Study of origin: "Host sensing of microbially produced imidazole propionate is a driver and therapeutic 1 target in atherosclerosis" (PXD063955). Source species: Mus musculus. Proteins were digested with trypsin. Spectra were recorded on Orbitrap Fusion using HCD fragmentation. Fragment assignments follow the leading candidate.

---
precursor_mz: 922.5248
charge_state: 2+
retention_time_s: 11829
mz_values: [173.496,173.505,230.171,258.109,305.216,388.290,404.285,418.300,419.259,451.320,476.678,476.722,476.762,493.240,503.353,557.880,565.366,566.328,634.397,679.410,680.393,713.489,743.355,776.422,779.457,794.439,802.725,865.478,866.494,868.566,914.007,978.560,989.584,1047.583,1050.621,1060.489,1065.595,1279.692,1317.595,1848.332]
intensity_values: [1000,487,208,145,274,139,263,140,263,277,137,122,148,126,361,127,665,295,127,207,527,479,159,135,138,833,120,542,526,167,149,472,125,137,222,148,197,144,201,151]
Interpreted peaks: 565.366 is b2 | 680.393 is y3 | 866.494 is y5 | 978.560 is b6 | 451.320 is y1 | 305.216 is cleaved tag | 1065.595 is b7 | 914.007 is precursor-NH3++ | 1279.692 is b9 | 779.457 is y4 | 1047.583 is b7-H2O
Putative peptide: [+304.2071]-FLVGQESVDNK[+304.2071]
Chance of being right: 0.50
Other candidates: [+304.2071]-FLVGQEVSDNK[+304.2071], 0.25
Precursor neutral mass: 1843.035 Da